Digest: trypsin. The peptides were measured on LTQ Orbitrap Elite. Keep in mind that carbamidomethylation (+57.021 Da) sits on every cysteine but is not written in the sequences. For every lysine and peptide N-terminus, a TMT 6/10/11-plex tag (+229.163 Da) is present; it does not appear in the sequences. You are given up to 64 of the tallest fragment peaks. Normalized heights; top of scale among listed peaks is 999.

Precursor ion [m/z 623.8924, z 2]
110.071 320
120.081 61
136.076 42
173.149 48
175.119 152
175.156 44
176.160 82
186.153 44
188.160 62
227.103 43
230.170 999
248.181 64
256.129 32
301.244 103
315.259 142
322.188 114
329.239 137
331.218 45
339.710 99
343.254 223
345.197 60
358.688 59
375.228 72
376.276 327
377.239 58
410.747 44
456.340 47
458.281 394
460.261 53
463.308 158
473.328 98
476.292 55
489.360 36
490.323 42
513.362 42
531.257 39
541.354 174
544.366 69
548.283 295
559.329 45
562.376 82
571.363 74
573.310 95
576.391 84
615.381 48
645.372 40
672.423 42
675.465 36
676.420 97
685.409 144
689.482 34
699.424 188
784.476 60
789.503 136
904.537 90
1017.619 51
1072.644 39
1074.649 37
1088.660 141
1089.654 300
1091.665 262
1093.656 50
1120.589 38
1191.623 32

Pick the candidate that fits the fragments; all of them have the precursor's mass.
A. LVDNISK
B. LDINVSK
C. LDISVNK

LDINVSK, listed as B. Match counts for b and y ions: 6 for A, 11 for B and 8 for C.

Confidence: 99%
Explained peaks:
| m/z | ion |
|---|---|
| 230.170 | cleaved tag |
| 458.281 | b2 |
| 376.276 | y1 |
| 343.254 | b1 |
| 463.308 | y2 |
| 685.409 | b4 |
| 315.259 | a1 |
| 789.503 | y5 |
| 676.420 | y4 |
| 904.537 | y6 |
| 562.376 | y3 |
| 571.363 | b3 |
| 544.366 | y3-H2O |
| 784.476 | b5 |
| 615.381 | parent-NH3^2 |